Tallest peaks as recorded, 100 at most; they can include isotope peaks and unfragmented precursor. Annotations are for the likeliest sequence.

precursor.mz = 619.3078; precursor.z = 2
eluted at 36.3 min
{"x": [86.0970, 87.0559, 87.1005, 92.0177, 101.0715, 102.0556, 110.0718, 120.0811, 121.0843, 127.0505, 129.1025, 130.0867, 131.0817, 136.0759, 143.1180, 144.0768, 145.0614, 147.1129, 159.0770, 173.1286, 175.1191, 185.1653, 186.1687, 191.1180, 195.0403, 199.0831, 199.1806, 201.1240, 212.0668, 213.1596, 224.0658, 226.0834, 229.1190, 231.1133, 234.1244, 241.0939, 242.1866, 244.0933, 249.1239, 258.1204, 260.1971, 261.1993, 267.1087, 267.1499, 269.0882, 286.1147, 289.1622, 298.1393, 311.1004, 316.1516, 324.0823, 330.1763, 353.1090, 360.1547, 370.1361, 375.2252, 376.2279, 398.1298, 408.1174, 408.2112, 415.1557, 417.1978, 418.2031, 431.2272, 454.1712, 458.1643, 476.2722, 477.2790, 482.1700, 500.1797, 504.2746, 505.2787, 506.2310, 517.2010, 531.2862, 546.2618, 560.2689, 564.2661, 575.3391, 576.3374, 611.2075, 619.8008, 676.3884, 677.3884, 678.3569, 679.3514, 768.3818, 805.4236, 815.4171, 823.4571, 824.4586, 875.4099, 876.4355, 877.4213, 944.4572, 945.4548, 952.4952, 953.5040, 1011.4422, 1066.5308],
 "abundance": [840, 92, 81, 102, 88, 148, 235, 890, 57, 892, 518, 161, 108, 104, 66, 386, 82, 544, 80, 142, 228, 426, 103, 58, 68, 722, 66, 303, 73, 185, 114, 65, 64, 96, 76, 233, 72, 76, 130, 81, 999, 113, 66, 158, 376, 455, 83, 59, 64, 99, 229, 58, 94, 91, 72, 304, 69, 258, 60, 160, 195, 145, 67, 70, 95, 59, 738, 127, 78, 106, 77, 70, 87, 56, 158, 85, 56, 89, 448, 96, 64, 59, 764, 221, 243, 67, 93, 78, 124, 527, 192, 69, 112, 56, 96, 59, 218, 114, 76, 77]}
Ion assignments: 147.1129 y1+ +K, 260.1971 y2+ +L, 375.2252 y3+ +D, 476.2722 y4+ +T, 575.3391 y5+ +V, 676.3884 y6+ +T, 823.4571 y7+ +F, 952.4952 y8+ +E, 286.1147 b2+ +[+57.0215]-NN, 415.1557 b3+ +E, 129.1025 y1-H2O+, 130.0867 y1-NH3+, 242.1866 y2-H2O+, 269.0882 b2-NH3+, 398.1298 b3-NH3+, 144.0768 a1+, 258.1204 a2+, 173.1286 internal-TV-CO, 201.1240 internal-TV, 226.0834 internal-NE-H2O, 229.1190 internal-DL, 231.1133 internal-FT-H2O, 244.0933 internal-NE, 249.1239 internal-FT, 298.1393 internal-VTD-H2O, 316.1516 internal-VTD, 417.1978 internal-TVTD, 86.0970 L/I immonium, 87.0559 N immonium, 102.0556 E immonium, 120.0811 F immonium, 87.1005 L/I immonium 13C, 121.0843 F immonium 13C, 261.1993 y2+ 13C, 376.2279 y3+ 13C, 418.2031 internal-TVTD 13C, 477.2790 y4+ 13C, 576.3374 y5+ 13C, 677.3884 y6+ 13C, 824.4586 y7+ 13C, 953.5040 y8+ 13C
Candidate: [+57.0215]-NNEFTVTDLK
How sure: 65%
Other contenders: other (confidence 35%)

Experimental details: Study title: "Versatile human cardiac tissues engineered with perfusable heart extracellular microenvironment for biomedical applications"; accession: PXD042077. Source species: Sus scrofa domesticus. Recorded for this sample: material: decellularized heart extracellular matrix hydrogel. The protease here was trypsin. Spectra from Q Exactive HF, fragmentation method HCD.